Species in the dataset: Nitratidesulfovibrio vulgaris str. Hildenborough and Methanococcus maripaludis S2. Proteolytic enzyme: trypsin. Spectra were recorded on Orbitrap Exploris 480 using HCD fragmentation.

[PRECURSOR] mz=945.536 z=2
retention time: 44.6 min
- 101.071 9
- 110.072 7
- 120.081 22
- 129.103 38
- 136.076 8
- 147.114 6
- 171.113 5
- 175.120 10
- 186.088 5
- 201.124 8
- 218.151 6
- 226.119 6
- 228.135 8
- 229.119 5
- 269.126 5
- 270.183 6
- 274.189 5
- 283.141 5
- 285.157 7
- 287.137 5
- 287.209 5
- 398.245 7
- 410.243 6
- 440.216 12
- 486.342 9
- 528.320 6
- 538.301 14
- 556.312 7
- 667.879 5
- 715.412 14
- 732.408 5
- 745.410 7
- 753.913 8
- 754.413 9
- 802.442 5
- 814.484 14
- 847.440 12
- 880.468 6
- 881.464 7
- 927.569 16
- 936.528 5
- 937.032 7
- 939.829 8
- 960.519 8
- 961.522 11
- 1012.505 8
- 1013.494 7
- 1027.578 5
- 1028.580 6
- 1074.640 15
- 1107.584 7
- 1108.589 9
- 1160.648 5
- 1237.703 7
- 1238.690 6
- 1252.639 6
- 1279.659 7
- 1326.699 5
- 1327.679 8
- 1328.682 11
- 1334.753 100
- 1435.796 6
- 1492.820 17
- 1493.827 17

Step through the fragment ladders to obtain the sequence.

Precursor at m/z 945.536 and 2+, hence neutral mass 1889.057 Da.

y series, read from the C-terminus, beginning at water plus a proton (19.018):
y1 175.120: +156.102 = R
y2 274.189: +99.069 = V
y4 486.342: +212.153 = possibly L/I + V (order not shown)
y6 715.412: +229.070 = possibly D + N (order not shown)
y7 814.484: +99.072 = V
y8 927.569: +113.085 = L/I
y9 1074.640: +147.071 = F
y10 1237.703: +163.063 = Y
y11 1334.753: +97.050 = P
y12 1435.796: +101.043 = T
y13 1492.820: +57.024 = G
Remaining mass between the last y ion and MH+: 397.24 = a stretch of undetermined residues

b ladder, starting at 1.007 for a proton, read from the N-terminus:
b2 171.113: +170.106 = possibly A + V, or G + L/I (order not shown)
b3 270.183: +99.070 = V
b4 398.245: +128.062 = Q
b6 556.312: +158.067 = possibly A + S, or G + T (order not shown)

Sequence with mass gaps: <gap 170.106>VQGTPYFLV<gap 229.070><gap 212.153>VR. Any L could be I.

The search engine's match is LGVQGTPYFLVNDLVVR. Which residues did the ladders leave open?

Gap 170.106 -> LG (170.106)
Gap 229.070 -> ND (229.070)
Gap 212.153 -> LV (212.152)
Peptide mass: 1889.041 Da (calculated).

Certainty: 99%
Interpreted peaks: y1 (175.120), y2 (274.189), y4 (486.342), y6 (715.412), y7 (814.484), y8 (927.569), y9 (1074.640), y10 (1237.703), y11 (1334.753), y11(2+) (667.879), y12 (1435.796), y13 (1492.820), b2 (171.113), b3 (270.183), b4 (398.245), b6 (556.312), y14-NH3(2+) (802.442), y16-NH3(2+) (880.468), b6-H2O (538.301), a6 (528.320), precursor-H2O(2+) (936.528), precursor-NH3(2+) (937.032), QG internal (186.088), DL-CO internal (201.124), VQ internal (228.135), DL internal (229.119), QGT-H2O internal (269.126), GVQ internal (285.157), QGT internal (287.137), Imm-Q (101.071), Imm-F (120.081), Imm-Y (136.076), y13 13C (1493.827)
Probable second peptide in the scan: RLAYLDDIFGNKVTTLMSNSFNIAK (3+, m/z 944.50): y1 (147.114), y2 (218.151), b6 (732.408), b7 (847.440), b8 (960.519), b9 (1107.584)